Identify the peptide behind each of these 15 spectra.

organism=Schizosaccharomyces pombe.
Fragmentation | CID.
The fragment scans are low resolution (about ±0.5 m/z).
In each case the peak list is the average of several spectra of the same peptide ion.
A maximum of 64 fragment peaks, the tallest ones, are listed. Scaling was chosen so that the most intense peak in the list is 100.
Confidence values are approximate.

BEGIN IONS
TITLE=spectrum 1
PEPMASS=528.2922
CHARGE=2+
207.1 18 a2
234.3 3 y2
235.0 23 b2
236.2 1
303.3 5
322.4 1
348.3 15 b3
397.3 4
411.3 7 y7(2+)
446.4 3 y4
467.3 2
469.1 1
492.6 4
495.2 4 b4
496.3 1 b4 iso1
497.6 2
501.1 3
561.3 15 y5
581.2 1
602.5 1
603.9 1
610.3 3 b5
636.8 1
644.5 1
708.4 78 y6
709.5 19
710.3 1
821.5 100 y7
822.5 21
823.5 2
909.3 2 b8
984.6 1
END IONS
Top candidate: AYLFDVLSK
Reliability: high
Elemental formula: C51H78N10O14
Theoretical neutral mass: 1054.5699 Da
Explained intensity: 79%
Stretches of unproven order: A1-Y2, V6-L7

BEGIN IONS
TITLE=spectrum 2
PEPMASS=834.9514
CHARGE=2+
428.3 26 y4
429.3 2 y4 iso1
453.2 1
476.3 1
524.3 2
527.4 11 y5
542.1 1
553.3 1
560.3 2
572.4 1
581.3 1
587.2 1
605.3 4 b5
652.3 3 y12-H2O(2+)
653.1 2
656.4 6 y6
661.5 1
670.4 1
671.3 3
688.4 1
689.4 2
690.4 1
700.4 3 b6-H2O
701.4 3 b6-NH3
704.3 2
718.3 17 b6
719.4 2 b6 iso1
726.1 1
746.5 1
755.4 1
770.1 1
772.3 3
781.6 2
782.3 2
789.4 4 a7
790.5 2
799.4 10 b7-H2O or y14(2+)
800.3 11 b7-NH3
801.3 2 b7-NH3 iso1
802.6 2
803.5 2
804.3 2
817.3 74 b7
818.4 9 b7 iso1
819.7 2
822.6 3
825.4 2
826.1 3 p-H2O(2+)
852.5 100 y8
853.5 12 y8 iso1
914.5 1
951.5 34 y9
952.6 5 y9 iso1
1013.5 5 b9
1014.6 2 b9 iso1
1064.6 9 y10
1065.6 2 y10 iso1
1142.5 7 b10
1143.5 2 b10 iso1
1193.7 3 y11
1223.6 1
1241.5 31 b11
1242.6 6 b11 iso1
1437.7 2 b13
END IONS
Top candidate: AFEQEIVPVEVPVGR
Reliability: high
Elemental formula: C76H121N19O23
Theoretical neutral mass: 1667.8883 Da
Explained intensity: 88%
Stretches of unproven order: A1-Q4, P8-V9, P12-V13, G14-R15

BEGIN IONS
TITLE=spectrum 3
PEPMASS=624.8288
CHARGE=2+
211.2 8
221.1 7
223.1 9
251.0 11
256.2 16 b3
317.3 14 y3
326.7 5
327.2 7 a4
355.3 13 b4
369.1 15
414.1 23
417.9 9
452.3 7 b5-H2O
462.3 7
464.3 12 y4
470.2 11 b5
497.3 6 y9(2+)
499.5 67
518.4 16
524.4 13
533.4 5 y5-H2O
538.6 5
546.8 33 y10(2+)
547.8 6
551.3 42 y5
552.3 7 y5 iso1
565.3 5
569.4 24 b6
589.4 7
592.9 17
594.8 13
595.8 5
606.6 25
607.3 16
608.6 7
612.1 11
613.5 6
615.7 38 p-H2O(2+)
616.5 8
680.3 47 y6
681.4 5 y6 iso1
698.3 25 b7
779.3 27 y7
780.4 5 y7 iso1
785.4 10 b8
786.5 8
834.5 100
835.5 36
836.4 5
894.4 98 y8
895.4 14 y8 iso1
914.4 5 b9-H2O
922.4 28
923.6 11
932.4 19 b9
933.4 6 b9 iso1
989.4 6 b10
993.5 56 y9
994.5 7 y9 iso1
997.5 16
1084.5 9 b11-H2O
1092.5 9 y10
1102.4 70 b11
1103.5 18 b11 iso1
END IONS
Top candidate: GVVVDVESM[Oxidation]GLK
Reliability: high
Elemental formula: C53H93N13O19S
Theoretical neutral mass: 1247.6431 Da
Explained intensity: 56%
Stretches of unproven order: G1-V2

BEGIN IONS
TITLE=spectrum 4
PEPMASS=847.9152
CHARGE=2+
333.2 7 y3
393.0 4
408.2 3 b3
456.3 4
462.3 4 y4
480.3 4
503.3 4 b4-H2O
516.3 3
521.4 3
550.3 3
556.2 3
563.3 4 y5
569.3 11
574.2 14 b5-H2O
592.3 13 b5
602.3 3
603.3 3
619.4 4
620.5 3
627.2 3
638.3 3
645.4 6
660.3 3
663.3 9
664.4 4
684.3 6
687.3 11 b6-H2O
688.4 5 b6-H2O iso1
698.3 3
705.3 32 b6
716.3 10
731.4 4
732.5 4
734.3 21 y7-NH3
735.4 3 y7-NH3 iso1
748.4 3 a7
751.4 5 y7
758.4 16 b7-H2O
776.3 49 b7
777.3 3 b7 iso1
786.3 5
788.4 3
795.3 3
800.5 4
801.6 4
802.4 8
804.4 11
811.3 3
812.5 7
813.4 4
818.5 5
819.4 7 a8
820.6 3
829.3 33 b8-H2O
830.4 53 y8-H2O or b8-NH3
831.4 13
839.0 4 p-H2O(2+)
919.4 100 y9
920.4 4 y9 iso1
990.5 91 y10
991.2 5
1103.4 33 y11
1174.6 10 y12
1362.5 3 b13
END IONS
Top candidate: EYDLAIAAPSTTESAR
Reliability: high
Elemental formula: C72H115N19O28
Theoretical neutral mass: 1693.8159 Da
Explained intensity: 75%
Stretches of unproven order: E1-D3, A8-P9, S10-T11, S14-R16

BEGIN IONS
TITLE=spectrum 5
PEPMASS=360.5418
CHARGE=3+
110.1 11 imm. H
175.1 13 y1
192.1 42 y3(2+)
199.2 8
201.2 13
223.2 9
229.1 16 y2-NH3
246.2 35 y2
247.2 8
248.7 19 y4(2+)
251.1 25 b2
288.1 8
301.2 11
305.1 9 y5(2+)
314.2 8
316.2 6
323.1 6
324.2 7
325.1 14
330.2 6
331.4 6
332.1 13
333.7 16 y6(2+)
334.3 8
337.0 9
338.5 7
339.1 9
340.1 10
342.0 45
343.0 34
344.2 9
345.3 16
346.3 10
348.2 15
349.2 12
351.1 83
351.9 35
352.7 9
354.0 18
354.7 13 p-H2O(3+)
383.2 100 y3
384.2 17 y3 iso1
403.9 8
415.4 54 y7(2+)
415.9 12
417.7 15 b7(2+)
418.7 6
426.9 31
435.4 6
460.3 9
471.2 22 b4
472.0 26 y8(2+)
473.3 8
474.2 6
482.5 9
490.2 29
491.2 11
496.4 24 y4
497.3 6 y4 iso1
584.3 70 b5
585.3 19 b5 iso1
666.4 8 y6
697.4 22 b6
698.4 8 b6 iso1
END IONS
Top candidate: HLYGLIHAR
Reliability: high
Elemental formula: C50H78N16O11
Theoretical neutral mass: 1078.6036 Da
Explained intensity: 50%
Stretches of unproven order: none

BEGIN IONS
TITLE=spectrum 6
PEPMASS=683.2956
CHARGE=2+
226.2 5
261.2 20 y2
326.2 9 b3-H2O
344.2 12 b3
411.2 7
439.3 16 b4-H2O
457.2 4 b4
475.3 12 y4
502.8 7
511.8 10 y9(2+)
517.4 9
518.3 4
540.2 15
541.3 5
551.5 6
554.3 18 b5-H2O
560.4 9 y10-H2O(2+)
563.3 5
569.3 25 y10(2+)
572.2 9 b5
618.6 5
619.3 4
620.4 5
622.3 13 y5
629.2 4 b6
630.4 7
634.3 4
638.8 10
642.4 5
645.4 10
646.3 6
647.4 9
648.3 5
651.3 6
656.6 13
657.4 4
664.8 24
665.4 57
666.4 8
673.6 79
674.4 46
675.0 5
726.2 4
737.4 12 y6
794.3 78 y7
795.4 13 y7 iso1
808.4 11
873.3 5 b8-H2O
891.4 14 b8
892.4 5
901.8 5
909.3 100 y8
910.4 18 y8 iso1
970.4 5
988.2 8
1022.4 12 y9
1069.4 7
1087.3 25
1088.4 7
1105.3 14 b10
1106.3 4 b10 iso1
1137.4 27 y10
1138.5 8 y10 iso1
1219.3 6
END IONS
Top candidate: EVDLDGDM[Oxidation]DVNK
Reliability: high
Elemental formula: C54H88N14O25S
Theoretical neutral mass: 1364.5766 Da
Explained intensity: 50%
Stretches of unproven order: E1-V2, D9-V10, N11-K12

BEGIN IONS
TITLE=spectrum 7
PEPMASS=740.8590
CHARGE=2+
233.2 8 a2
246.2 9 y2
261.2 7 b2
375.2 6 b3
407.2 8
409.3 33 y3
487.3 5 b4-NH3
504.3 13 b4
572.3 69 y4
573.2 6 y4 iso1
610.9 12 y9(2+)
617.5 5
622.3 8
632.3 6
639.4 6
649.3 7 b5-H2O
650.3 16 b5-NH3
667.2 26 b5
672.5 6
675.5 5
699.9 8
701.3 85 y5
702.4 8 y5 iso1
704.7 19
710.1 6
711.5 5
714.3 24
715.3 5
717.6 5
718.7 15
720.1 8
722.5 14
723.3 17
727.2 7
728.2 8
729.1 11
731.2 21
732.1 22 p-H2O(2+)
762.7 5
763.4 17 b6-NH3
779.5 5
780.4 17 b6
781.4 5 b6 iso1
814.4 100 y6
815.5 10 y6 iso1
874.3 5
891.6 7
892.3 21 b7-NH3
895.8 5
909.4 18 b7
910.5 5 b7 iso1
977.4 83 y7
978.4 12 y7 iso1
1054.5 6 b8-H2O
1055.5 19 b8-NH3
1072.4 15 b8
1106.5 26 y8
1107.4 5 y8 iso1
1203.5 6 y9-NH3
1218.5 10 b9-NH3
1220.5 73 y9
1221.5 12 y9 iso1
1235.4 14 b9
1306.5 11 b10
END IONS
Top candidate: FLNEYLEYYAR
Reliability: high
Elemental formula: C71H97N15O20
Theoretical neutral mass: 1479.7034 Da
Explained intensity: 77%
Stretches of unproven order: F1-L2

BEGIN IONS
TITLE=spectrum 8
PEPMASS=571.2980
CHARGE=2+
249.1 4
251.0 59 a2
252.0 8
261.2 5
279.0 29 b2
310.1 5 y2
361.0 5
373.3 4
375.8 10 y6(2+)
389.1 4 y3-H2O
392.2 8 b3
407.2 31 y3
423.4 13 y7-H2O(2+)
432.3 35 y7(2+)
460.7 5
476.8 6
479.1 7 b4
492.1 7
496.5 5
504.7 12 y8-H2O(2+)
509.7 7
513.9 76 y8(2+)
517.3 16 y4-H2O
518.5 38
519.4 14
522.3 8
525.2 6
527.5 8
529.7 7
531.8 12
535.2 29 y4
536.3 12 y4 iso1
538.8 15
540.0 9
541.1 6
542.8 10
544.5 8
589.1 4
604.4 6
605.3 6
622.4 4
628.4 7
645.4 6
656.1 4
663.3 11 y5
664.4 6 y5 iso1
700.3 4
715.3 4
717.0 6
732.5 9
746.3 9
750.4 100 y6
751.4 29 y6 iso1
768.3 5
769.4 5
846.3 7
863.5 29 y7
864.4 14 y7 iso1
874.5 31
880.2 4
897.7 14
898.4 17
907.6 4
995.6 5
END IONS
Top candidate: DYLSQKPYK
Reliability: high
Elemental formula: C53H80N12O16
Theoretical neutral mass: 1140.5815 Da
Explained intensity: 60%
Stretches of unproven order: Y8-K9

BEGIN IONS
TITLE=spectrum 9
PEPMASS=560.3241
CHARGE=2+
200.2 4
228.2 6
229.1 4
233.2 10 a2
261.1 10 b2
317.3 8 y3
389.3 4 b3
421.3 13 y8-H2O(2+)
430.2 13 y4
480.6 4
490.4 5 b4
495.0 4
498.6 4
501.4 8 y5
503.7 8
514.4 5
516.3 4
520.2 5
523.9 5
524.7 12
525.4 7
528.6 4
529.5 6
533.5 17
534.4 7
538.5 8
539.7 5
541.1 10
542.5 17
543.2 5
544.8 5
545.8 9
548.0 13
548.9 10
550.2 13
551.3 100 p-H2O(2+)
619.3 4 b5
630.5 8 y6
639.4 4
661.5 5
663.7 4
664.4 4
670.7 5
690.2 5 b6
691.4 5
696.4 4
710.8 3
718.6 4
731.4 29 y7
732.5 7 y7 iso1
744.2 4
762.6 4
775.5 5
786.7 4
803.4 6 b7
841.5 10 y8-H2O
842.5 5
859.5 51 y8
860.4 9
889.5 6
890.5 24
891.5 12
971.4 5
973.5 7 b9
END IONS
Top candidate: IFQTEAIGLK
Reliability: high
Elemental formula: C52H86N12O15
Theoretical neutral mass: 1118.6336 Da
Explained intensity: 48%
Stretches of unproven order: I1-F2, G8-L9

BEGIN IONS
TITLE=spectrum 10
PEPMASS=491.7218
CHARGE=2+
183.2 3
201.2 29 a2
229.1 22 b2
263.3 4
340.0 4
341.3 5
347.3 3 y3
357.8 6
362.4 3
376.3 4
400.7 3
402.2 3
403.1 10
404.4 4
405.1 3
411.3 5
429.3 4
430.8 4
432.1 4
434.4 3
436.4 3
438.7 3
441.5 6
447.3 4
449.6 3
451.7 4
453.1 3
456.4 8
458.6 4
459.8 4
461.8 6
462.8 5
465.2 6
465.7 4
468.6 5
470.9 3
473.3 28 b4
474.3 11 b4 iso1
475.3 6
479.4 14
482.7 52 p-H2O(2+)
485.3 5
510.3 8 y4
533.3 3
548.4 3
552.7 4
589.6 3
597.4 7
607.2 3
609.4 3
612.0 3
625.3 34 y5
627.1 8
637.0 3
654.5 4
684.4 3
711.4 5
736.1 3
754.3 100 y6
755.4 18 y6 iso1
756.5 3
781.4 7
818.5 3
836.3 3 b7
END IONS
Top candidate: DLEDYAEK
Reliability: high
Elemental formula: C42H63N9O18
Theoretical neutral mass: 981.4291 Da
Explained intensity: 57%
Stretches of unproven order: D1-L2, A6-E7

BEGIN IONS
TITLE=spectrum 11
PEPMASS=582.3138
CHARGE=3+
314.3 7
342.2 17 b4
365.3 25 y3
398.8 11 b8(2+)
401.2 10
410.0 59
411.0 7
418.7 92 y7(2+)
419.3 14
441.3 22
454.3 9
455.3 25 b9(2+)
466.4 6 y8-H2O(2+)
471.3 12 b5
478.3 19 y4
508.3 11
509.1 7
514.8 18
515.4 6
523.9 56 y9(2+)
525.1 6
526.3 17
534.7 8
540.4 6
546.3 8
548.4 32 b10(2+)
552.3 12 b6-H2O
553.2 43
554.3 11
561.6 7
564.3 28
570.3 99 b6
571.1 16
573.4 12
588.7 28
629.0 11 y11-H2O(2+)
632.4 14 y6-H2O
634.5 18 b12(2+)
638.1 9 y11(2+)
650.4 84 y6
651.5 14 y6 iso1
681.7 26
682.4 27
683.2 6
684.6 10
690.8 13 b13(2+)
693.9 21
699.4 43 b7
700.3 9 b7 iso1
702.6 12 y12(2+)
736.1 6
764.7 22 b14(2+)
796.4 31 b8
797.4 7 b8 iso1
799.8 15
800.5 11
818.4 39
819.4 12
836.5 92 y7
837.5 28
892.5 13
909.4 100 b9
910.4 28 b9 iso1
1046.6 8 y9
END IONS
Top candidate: AGNVEVEPIWATIFAK
Reliability: fairly high
Other contenders: AANVDVEPIWATIFAK, very low
More than one sequence is compatible with the scan.
Elemental formula: C82H125N19O23
Theoretical neutral mass: 1743.9196 Da
Explained intensity: 62%
Stretches of unproven order: A1-V4, A11-T12, A15-K16

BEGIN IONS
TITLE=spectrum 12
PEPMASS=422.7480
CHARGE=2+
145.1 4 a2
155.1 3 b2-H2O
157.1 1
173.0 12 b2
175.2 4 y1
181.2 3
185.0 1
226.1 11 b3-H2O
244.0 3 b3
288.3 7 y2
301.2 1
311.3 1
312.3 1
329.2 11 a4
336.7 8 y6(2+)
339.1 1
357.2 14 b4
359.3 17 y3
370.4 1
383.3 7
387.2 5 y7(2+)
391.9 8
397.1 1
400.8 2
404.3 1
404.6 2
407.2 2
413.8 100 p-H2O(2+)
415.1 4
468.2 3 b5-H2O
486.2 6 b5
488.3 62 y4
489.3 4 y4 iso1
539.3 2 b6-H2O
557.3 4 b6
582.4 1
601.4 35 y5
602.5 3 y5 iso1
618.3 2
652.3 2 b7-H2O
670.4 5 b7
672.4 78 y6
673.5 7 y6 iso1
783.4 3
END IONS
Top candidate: ATAIEALR
Reliability: high
Elemental formula: C36H65N11O12
Theoretical neutral mass: 843.4814 Da
Explained intensity: 90%
Stretches of unproven order: none

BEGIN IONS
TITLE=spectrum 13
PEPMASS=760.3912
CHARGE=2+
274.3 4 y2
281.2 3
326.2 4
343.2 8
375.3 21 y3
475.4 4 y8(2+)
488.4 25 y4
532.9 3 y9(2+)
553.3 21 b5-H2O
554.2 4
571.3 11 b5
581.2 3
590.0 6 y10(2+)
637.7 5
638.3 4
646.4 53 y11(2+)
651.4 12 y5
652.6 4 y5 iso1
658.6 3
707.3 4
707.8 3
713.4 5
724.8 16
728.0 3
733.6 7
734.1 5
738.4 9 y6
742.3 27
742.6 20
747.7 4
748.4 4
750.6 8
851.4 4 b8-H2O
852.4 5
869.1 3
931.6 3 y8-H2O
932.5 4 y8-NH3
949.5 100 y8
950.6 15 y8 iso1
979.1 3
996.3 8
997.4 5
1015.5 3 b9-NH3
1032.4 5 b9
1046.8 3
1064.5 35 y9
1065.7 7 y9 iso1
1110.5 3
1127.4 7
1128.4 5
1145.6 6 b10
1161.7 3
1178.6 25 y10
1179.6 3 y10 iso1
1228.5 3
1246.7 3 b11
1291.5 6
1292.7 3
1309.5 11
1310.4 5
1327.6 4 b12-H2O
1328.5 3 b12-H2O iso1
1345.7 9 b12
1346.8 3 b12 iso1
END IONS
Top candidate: EVLNDPNSYLTVR
Reliability: high
Elemental formula: C66H106N18O23
Theoretical neutral mass: 1518.7678 Da
Explained intensity: 66%
Stretches of unproven order: E1-V2, P6-N7

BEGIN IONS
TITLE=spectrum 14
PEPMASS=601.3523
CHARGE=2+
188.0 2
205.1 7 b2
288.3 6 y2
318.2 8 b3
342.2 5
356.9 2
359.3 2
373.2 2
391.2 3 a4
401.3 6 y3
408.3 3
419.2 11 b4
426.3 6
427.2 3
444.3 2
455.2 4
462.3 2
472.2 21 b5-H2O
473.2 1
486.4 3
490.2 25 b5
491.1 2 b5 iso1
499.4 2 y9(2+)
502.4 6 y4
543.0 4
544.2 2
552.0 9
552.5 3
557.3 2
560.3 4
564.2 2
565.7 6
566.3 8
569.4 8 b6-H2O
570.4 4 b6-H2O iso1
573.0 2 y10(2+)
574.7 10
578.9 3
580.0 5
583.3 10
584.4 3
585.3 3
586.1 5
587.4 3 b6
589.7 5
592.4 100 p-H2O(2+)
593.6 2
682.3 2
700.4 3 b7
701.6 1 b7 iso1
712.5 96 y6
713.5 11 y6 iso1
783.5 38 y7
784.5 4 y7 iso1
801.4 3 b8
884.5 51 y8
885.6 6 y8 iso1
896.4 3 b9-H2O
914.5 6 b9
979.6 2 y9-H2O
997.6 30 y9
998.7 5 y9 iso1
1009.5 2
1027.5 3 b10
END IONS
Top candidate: GM[Oxidation]LTAPITILR
Reliability: high
Elemental formula: C53H96N14O15S
Theoretical neutral mass: 1200.6900 Da
Explained intensity: 79%
Stretches of unproven order: none

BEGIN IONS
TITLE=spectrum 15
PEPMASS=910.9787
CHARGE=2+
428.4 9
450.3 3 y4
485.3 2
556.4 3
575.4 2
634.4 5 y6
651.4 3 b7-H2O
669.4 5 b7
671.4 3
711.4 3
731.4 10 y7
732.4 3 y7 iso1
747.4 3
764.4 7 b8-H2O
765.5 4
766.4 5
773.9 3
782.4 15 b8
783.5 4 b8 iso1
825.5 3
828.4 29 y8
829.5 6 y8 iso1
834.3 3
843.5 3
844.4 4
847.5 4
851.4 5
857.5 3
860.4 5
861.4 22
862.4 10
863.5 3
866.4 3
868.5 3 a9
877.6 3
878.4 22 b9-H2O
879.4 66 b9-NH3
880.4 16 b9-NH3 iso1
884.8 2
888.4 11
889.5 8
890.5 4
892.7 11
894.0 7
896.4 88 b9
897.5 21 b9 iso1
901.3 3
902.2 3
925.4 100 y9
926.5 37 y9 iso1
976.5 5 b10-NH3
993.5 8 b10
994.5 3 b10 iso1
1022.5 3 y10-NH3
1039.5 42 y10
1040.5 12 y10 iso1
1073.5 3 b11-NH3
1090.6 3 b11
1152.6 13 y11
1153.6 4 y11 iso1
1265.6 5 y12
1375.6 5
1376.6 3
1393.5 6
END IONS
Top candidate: APTASQLLNPPPPSSSTR
Reliability: high
Elemental formula: C78H129N23O27
Theoretical neutral mass: 1819.9428 Da
Explained intensity: 76%
Stretches of unproven order: A1-Q6, P13-S14, S15-R18